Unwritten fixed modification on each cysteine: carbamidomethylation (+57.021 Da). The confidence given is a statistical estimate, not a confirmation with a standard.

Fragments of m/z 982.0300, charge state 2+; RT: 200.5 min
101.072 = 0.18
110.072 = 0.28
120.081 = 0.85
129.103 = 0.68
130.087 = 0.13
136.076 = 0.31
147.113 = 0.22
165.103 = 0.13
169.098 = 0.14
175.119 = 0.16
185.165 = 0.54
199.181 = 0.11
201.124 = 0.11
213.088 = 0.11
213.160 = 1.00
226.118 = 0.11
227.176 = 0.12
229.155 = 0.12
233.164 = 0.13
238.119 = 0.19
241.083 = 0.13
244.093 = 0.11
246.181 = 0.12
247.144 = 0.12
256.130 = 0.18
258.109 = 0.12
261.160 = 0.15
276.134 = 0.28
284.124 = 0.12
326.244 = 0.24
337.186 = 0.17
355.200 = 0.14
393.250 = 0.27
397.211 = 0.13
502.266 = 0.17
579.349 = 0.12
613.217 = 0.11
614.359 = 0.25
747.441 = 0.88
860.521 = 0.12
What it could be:
#1 VLIFQEENEIPASVFVK picked at isotope +1 (0.70)
#2 VLIFQEEN[+0.9840]EIPASVFVK (0.10)
#3 VLIFQ[+0.9840]EENEIPASVFVK (0.10)
Protein's organism: Homo sapiens
Neutral mass: 1962.045 Da (M+1 peak)
Fragment matches (best match):
101.072 = 0.18 <Q immonium>
110.072 = 0.28 <?>
120.081 = 0.85 <F immonium>
129.103 = 0.68 <y1-H2O>
130.087 = 0.13 <y1-NH3>
136.076 = 0.31 <?>
147.113 = 0.22 <y1>
165.103 = 0.13 <?>
169.098 = 0.14 <int. PA>
175.119 = 0.16 <?>
185.165 = 0.54 <a2>
199.181 = 0.11 <int. LI-CO>
201.124 = 0.11 <?>
213.088 = 0.11 <?>
213.160 = 1.00 <b2>
226.118 = 0.11 <?>
227.176 = 0.12 <int. LI>
229.155 = 0.12 <y2-NH3>
233.164 = 0.13 <int. IF-CO>
238.119 = 0.19 <int. PAS-H2O>
241.083 = 0.13 <?>
244.093 = 0.11 <int. EN>
246.181 = 0.12 <y2>
247.144 = 0.12 <int. VF>
256.130 = 0.18 <int. PAS>
258.109 = 0.12 <int. QE>
261.160 = 0.15 <int. IF>
276.134 = 0.28 <int. FQ>
284.124 = 0.12 <?>
326.244 = 0.24 <b3>
337.186 = 0.17 <?>
355.200 = 0.14 <int. PASV>
393.250 = 0.27 <y3>
397.211 = 0.13 <?>
502.266 = 0.17 <int. PASVF>
579.349 = 0.12 <y5>
613.217 = 0.11 <?>
614.359 = 0.25 <?>
747.441 = 0.88 <y7>
860.521 = 0.12 <y8>

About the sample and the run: The sample was sourced from Homo sapiens. Sample conditions: material: peripheral blood mononuclear cells; treatment: inflammatory stimulation; extract: nuclear proteins; method: Q Exactive LC-MS/MS. The protease here was trypsin. The fragments were produced by HCD.